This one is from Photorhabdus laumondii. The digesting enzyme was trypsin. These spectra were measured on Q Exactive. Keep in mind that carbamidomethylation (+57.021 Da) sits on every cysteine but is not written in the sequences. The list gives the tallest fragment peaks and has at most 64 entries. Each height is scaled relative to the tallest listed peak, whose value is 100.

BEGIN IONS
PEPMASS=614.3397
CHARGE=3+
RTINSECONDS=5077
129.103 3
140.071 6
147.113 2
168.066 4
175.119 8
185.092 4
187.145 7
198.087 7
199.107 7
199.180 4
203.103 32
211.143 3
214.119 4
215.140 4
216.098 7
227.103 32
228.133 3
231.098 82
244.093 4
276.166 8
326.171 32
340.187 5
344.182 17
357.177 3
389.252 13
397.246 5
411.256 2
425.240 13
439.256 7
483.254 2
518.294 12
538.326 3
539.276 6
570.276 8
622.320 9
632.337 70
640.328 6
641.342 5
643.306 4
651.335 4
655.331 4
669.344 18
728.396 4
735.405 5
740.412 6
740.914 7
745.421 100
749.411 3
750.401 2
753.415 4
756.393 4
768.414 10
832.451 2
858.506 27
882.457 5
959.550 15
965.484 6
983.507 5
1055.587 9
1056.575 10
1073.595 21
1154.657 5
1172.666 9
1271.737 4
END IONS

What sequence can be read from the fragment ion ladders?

The uncharged mass of the precursor at m/z 614.3397 (3+) is 1839.997 Da.

y-ion ladder, read starting at the C-terminus, from H2O plus a proton (19.018):
y1 175.119: +156.101 = R
y2 276.166: +101.047 = T
y3 389.252: +113.086 = L/I
y4 518.294: +129.042 = E
y5 632.337: +114.043 = N
y6 745.421: +113.084 = L/I
y7 858.506: +113.085 = L/I
y8 959.550: +101.044 = T
y9 1073.595: +114.045 = N
y10 1172.666: +99.071 = V
y11 1271.737: +99.071 = V
Taking the last y ion from MH+ leaves 569.27 = an open gap

Reading from the N-terminal end, the b series starts at a proton (1.007):
b2 231.098: +230.091 = tentatively E + T, or M + V, order unknown
b3 344.182: +113.084 = L/I
b5 570.276: +226.094 = tentatively E + P, order unknown
b6 669.344: +99.068 = V
b7 768.414: +99.070 = V
b8 882.457: +114.043 = N
b9 983.507: +101.050 = T

Combined: <230.091>L<226.094>VVNTLLNELTR. These steps give only the mass of each gap. Mass does not tell L from I, so L stands for either.

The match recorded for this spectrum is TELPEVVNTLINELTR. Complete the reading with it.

230.091: TE, 230.090 by calculation
226.094: PE, 226.095 by calculation
Its calculated mass is 1839.994 Da, and the precursor gives 1839.997.

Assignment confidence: secure
Ions assigned:
y(1) 175.119
int TL-CO 187.145
int NT-H2O 198.087
int PE-CO 199.107
a(2) 203.103
int LP 211.143
int VN 214.119
int TL 215.140
int NT 216.098
int PE 227.103
int IN 228.133
b(2) 231.098
int NE 244.093
y(2) 276.166
b(3)-H2O 326.171
int ELP 340.187
b(3) 344.182
int INE 357.177
y(3) 389.252
int PEVV 425.240
int LPEV 439.256
y(4) 518.294
int PEVVN 539.276
b(5) 570.276
y(5) 632.337
int PEVVNT 640.328
a(6) 641.342
b(6)-H2O 651.335
b(6) 669.344
y(6)-NH3 728.396
y(13)-H2O++ 740.412
y(13)-H2O++ isotope 740.914
y(6) 745.421
y(13)++ 749.411
b(7)-H2O 750.401
b(7) 768.414
y(7) 858.506
b(8) 882.457
y(8) 959.550
b(9) 983.507
y(9)-H2O 1055.587
y(9)-NH3 1056.575
y(9) 1073.595
y(10)-H2O 1154.657
y(10) 1172.666
y(11) 1271.737